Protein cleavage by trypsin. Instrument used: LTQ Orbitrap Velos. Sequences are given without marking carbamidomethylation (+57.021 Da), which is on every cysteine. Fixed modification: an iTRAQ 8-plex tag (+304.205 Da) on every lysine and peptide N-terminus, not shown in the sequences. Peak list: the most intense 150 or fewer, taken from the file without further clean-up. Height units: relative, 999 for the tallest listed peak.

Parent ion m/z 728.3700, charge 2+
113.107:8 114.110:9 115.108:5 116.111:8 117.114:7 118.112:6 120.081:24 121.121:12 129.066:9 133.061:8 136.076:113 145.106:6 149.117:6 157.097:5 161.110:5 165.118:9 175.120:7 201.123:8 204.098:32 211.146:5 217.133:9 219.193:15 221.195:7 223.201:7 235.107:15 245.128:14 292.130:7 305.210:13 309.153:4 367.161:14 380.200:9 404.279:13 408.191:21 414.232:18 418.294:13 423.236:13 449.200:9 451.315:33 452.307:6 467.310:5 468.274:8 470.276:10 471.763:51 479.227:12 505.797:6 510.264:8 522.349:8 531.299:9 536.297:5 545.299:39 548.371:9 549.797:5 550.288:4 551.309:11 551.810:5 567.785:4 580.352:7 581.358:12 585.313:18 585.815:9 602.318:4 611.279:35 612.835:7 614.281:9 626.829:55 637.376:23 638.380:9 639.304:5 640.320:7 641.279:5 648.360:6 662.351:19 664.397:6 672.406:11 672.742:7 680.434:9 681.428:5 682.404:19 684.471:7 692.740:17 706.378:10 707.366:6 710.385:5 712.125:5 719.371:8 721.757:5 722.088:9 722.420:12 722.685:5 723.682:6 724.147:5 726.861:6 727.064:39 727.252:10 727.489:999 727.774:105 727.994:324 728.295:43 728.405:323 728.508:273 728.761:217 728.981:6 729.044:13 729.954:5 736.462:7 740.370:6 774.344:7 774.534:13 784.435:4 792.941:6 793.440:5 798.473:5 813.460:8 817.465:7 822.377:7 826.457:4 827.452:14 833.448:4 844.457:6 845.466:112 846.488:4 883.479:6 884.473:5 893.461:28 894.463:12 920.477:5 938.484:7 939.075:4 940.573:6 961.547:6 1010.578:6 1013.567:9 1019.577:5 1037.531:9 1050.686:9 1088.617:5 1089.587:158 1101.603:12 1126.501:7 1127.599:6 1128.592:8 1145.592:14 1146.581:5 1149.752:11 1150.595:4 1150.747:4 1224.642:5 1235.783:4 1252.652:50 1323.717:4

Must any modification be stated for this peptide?
No, there is none to report.

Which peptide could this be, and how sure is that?
YLTYPFYAGG - high

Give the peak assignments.
113.107 (tag reporter), 114.110 (tag reporter), 115.108 (tag reporter), 116.111 (tag reporter), 117.114 (tag reporter), 118.112 (tag reporter), 121.121 (tag reporter), 133.061 (y2), 136.076 (immonium Y), 204.098 (y3), 292.130 (internal YAG), 305.210 (intact tag), 367.161 (y4), 408.191 (internal YPF), 468.274 (b1), 479.227 (internal PFYA), 581.358 (b2), 611.279 (y6), 664.397 (b3-18), 682.404 (b3), 719.371 (prec-18(2+)), 774.344 (y7), 827.452 (b4-18), 845.466 (b4), 1089.587 (b6), 1252.652 (b7)

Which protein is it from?
Cytochrome f (petA, A0T0C9), residues 173 to 182.

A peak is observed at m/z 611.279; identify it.
The peak at m/z 611.279 belongs to y6, i.e. the last 6 residues (PFYAGG), charge 1+.

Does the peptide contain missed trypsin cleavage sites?
No missed cleavages.

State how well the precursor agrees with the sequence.
Referenced to the computed m/z of 728.3767, the error is -9.2 ppm.